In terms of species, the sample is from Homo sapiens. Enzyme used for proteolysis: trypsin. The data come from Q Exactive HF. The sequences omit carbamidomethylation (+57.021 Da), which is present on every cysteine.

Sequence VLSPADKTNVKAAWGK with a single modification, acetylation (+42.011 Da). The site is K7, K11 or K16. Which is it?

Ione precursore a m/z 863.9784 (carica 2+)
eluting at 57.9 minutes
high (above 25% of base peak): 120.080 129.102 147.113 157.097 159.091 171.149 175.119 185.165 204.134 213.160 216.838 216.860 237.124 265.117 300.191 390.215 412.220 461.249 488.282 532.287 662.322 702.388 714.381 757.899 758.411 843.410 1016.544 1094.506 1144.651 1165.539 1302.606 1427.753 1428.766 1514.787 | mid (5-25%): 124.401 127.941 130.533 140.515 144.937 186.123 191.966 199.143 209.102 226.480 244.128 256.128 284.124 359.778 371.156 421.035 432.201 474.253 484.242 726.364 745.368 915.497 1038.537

The modification is located at K11, i.e. VLSPADKTNVK[Acetyl]AAWGK. A modification at K11 accounts for y6 at 702.388, y8 at 915.497 and y9 at 1016.544, whereas one at K7 does not. Compatible with y2 at 204.134, y3 at 390.215 and y4 at 461.249: K11. Not compatible: K16.

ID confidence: 90%
Annotated peaks:
* 129.102 = y1-H2O
* 147.113 = y1
* 159.091 = Imm-W
* 185.165 = a2
* 186.123 = y2-H2O
* 204.134 = y2
* 213.160 = b2
* 244.128 = int(DK)
* 256.128 = int(SPA)
* 284.124 = int(PAD)
* 300.191 = b3
* 371.156 = int(SPAD)
* 390.215 = y3
* 412.220 = int(PADK)
* 461.249 = y4
* 532.287 = y5
* 702.388 = y6
* 714.381 = y13++
* 757.899 = y14++
* 915.497 = y8
* 1016.544 = y9
* 1144.651 = y10
* 1427.753 = y13
* 1428.766 = y13 isotope
* 1514.787 = y14